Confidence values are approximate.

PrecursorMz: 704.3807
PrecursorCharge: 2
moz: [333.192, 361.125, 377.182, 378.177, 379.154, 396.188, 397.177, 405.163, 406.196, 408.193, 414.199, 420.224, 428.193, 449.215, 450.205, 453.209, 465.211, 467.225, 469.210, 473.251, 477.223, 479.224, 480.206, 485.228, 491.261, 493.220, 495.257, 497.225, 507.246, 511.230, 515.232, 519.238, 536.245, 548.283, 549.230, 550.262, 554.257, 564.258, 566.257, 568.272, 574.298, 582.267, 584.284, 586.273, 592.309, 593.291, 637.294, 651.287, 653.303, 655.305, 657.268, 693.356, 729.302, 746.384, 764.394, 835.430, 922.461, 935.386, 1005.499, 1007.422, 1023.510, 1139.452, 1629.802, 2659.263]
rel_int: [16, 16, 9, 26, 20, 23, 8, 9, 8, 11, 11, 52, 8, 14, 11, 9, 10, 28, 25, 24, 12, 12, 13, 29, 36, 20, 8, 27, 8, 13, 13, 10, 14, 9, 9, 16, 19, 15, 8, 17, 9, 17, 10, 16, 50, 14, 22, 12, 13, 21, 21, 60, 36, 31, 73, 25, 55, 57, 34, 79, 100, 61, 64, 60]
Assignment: GITITSAATTASWK
Confidence: 0.99
Could also be: n/a
Formula: C62H102N16O21
Calculated mass: 1406.7405 Da
Error: +4.5 ppm
Backbone bonds with an ion: 9 of 13
Source protein: Elongation factor G (fusA, Q18CF4)
Position in protein: 60-73
Taxon: Clostridioides difficile
Ion assignments:
y2: 333.192
y3: 420.224
y4-H2O: 473.251
y4: 491.261
y5-H2O: 574.298
y5: 592.309
y6: 693.356
y7-H2O: 746.384
y7: 764.394
y8: 835.430
y9: 922.461
y10-H2O: 1005.499
y10: 1023.510

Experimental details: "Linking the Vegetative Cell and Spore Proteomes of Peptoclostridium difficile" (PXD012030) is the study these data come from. The sample comes from Clostridioides difficile 630. Recorded for this sample: strain: 630; method: 15N metabolic labelling; ZIC-HILIC fractionation; nanoLC FT-ICR MS/MS. The enzyme used for digestion was trypsin.